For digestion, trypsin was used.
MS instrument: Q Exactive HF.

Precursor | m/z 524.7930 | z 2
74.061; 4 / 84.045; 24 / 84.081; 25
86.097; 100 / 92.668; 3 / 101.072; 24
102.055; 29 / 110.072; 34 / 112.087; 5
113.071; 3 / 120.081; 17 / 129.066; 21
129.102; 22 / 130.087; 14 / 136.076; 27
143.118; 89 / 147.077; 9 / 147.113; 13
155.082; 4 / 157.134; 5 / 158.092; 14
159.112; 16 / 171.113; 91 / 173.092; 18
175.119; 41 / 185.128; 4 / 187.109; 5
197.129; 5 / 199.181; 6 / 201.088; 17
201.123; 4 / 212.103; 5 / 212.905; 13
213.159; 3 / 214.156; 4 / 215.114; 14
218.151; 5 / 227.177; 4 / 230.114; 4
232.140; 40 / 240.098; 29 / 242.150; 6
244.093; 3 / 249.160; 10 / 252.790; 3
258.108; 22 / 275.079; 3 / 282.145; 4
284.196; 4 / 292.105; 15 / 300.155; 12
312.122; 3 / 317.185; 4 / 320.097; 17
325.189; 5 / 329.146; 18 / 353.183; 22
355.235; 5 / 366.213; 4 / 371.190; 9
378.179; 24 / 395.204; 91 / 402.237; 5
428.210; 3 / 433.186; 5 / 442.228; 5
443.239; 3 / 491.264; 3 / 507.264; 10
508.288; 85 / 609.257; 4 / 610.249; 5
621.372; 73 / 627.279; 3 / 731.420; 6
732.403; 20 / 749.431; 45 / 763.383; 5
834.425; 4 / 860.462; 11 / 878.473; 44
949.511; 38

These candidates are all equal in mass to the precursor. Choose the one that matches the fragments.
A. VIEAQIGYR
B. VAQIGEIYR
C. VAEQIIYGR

The peptide is VAEQIIYGR (C). b and y ions with a match: 5 for A, 4 for B and 11 for C.

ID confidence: near certain, 99%
Peak assignments: immonium E-H2O at 84.045 | immonium L/I at 86.097 | immonium Q at 101.072 | immonium E at 102.055 | immonium R-NH3 at 112.087 | immonium Y at 136.076 | a2 at 143.118 | y1-NH3 at 158.092 | b2 at 171.113 | int(AE-CO) at 173.092 | y1 at 175.119 | int(II-CO) at 199.181 | int(AE) at 201.088 | int(QI-CO) at 214.156 | y2-NH3 at 215.114 | int(II) at 227.177 | int(EQ-CO) at 230.114 | y2 at 232.140 | int(EQ-H2O) at 240.098 | int(QI) at 242.150 | int(EQ) at 258.108 | b3-H2O at 282.145 | b3 at 300.155 | int(AEQ) at 329.146 | int(EQI-H2O) at 353.183 | int(QII) at 355.235 | int(EQI) at 371.190 | y3-NH3 at 378.179 | y3 at 395.204 | b4 at 428.210 | int(AEQI) at 442.228 | y4-NH3 at 491.264 | y4 at 508.288 | y5 at 621.372 | y6-NH3 at 732.403 | y6 at 749.431 | y7-H2O at 860.462 | y7 at 878.473 | y8 at 949.511